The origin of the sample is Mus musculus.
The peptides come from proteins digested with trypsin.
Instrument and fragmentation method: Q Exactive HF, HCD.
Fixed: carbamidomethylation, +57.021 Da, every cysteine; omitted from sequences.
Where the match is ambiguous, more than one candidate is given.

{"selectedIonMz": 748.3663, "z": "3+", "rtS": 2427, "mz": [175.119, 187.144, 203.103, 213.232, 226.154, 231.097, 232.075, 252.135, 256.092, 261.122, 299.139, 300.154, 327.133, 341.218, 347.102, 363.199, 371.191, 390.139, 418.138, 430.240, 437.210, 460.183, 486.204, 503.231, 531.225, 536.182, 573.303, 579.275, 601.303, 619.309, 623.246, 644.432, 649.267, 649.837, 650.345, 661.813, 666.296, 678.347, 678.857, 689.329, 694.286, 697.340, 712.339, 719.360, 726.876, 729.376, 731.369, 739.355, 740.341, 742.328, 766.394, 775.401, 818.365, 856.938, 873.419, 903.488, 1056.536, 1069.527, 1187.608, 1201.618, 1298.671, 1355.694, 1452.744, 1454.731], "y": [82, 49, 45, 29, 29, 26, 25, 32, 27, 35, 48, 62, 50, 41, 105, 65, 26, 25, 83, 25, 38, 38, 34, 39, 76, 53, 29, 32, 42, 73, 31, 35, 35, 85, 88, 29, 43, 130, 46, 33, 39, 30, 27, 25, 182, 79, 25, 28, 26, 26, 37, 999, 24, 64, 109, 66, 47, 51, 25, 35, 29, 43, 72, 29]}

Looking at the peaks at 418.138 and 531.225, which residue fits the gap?
The residue mass of leucine or isoleucine (L/I) is 113.084, which matches the gap of 113.087.

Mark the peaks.
175.119,y1
226.154,PK internal
232.075,b2
252.135,PPG internal
261.122,YP internal
300.154,DAL internal
347.102,b3
363.199,y3
418.138,b4
460.183,CDAL internal
503.231,a5
531.225,b5
579.275,y5
649.837,y12²⁺
666.296,a6
678.347,y6
694.286,b6
726.876,y14²⁺
766.394,y15-H2O²⁺
775.401,y15²⁺
856.938,y16²⁺
903.488,y8
1201.618,y11
1298.671,y12
1355.694,y13
1452.744,y14

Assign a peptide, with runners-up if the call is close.
ACDALYPPGPPSNPKVTDTSR (confidence 0.99)

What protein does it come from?
Titin (Ttn, A2ASS6), residues 26785 to 26805.